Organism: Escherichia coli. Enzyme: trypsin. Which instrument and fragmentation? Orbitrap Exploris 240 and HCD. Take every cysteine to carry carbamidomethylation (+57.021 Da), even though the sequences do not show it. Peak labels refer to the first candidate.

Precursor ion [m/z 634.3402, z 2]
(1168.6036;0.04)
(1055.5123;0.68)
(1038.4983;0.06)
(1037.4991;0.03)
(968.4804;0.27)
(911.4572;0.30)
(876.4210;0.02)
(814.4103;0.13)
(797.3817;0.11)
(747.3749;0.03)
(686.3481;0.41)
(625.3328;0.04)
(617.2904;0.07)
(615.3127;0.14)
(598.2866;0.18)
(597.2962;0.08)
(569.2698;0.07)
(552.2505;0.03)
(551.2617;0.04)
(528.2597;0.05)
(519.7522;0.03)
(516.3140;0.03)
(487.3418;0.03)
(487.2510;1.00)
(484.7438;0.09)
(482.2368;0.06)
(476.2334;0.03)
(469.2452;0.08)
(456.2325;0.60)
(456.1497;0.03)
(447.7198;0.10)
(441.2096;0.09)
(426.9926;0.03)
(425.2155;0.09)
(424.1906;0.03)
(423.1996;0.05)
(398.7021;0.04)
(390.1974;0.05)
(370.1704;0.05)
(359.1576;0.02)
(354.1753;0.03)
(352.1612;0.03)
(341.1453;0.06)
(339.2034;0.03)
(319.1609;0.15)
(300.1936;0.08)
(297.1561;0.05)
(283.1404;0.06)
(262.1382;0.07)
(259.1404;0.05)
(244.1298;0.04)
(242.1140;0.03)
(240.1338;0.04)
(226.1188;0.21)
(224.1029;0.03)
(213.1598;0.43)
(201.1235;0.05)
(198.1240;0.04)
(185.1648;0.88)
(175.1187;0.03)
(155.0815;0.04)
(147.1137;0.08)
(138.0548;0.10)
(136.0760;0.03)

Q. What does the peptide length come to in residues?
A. Residues: 13.

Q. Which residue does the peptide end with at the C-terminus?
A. Lysine, K.

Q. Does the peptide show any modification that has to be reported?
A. Negative.

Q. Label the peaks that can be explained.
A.
147.1137	y1 +K
262.1382	y2 +D
319.1609	y3 +G
390.1974	y4 +A
487.2510	y5 +P
615.3127	y6 +Q
686.3481	y7 +A
814.4103	y8 +Q
911.4572	y9 +P
456.2325	y9++
968.4804	y10 +G
484.7438	y10++
1055.5123	y11 +S
528.2597	y11++
1168.6036	y12 +L
213.1598	b2 +VL
300.1936	b3 +S
244.1298	y2-H2O
469.2452	y5-H2O
597.2962	y6-H2O
598.2866	y6-NH3
797.3817	y8-NH3
398.7021	y8-H2O++
447.7198	y9-NH3++
476.2334	y10-NH3++
1037.4991	y11-H2O
519.7522	y11-NH3++
339.2034	b4-H2O
185.1648	a2
625.3328	p-H2O++
155.0815	int. GP
198.1240	int. PQ-CO
201.1235	int. LS
224.1029	int. SGP-H2O
226.1188	int. PQ
242.1140	int. SGP
283.1404	int. GPQ
297.1561	int. PQA
341.1453	int. PAGD
354.1753	int. GPQA
370.1704	int. SGPQ
425.2155	int. PQAQ

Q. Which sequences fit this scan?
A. VLSGPQAQPAGDK, probability 0.90

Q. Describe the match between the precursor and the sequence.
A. The mass error is +7.1 ppm, as the calculated m/z is 634.3357.